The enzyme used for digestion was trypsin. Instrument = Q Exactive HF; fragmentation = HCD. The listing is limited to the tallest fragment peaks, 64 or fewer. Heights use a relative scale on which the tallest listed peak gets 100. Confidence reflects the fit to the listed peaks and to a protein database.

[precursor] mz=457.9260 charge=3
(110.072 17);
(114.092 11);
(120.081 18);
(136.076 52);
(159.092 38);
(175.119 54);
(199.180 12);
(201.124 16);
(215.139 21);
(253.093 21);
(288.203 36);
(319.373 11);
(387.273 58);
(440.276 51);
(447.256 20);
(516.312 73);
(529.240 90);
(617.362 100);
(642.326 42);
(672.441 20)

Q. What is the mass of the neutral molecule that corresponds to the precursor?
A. It comes to 1370.756 Da, via (m/z − 1.00728) × 3.

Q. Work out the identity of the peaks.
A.
175.119	y(1)
288.203	y(2)
387.273	y(3)
516.312	y(4)
617.362	y(5)
529.240	b(4)
642.326	b(5)
215.139	int. IT
253.093	int. HD
110.072	H immonium
136.076	Y immonium

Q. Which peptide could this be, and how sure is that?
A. YLHDIITEVIR (confident)

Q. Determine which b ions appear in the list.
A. b4 and b5.

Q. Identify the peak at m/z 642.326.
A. m/z 642.326 is b(5): the first 5 residues (YLHDI), charge 1+.

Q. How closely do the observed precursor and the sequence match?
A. Calculated m/z: 457.9259; error: +0.3 ppm.

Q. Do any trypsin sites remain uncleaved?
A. Zero missed sites.